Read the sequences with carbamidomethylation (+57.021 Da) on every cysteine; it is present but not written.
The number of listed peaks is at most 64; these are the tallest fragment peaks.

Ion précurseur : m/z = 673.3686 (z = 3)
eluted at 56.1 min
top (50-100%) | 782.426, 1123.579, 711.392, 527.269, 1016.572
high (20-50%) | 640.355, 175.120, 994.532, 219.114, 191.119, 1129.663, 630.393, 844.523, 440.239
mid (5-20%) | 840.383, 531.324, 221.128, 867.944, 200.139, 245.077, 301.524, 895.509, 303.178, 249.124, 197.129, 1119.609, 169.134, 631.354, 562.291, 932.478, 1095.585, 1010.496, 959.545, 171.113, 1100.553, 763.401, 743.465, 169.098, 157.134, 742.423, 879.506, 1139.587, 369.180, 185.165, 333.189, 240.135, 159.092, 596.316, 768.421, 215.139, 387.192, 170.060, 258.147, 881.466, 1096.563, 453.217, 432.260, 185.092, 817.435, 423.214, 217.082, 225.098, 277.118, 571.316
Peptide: LGIPRDVQDEIAALSHQR (prob. 99%)
Formula: C86H144N28O28; Precursor error: +6.7 ppm; Matched intensity: 50%; Backbone bonds with an ion: 12 of 17; Residues the ladder does not order: L1-G2, P4-Q8
Annotation: b2 171.113, y1 175.120, internal-DE-CO 217.082, internal-SH 225.098, internal-DE 245.077, y2 303.178, y3-NH3 423.214, y3 440.239, y4 527.269, b10++ 562.291, internal-PRDVQ 596.316, y5 640.355, y6 711.392, y7 782.426, y15++ 867.944, b8 879.506, y8 895.509, b9 994.532, a10 1095.585, b10 1123.579, y10 1139.587

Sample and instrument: Organism: Streptomyces peucetius subsp. caesius. The peptides result from digestion with trypsin. These are HCD spectra acquired on Q Exactive HF.